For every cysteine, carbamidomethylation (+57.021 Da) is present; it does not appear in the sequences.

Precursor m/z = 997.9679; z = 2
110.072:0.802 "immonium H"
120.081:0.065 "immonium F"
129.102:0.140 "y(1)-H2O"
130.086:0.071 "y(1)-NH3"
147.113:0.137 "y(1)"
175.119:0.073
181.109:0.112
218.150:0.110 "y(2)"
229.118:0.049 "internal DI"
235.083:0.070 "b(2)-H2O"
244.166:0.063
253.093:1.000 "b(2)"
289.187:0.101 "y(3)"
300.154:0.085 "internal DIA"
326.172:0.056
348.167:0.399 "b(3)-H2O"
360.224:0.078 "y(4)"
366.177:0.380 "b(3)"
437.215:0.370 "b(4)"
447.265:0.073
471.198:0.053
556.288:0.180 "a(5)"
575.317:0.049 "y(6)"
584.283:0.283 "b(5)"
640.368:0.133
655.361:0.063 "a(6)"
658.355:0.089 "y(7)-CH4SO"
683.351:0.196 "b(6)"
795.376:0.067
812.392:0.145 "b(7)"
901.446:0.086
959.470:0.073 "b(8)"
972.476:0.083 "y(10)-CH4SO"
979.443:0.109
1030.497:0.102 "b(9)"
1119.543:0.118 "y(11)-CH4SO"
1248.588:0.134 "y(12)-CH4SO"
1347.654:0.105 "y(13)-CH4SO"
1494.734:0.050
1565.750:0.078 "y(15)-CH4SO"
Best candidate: HDIAFVEFANEM[Oxidation]QSAAAK (99%)
PTMs: oxidation on M12
Bonds covered: 13 of 17
Precursor neutral mass: 1993.921 Da
Order taken from the database: H1-D2, N10-M12, Q13-S14

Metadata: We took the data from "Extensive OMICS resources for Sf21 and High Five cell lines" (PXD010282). The study's record names Spodoptera frugiperda and Trichoplusia ni. Sample details: strain: Sf21; material: cells; extract: tryptic peptides, high pH reversed-phase prefractionated; method: MaxQuant Andromeda peak list, HCD FTMS. Peptides were generated by digestion with trypsin. Fragment peaks have been charge-reduced to 1+ wherever their charge could be determined.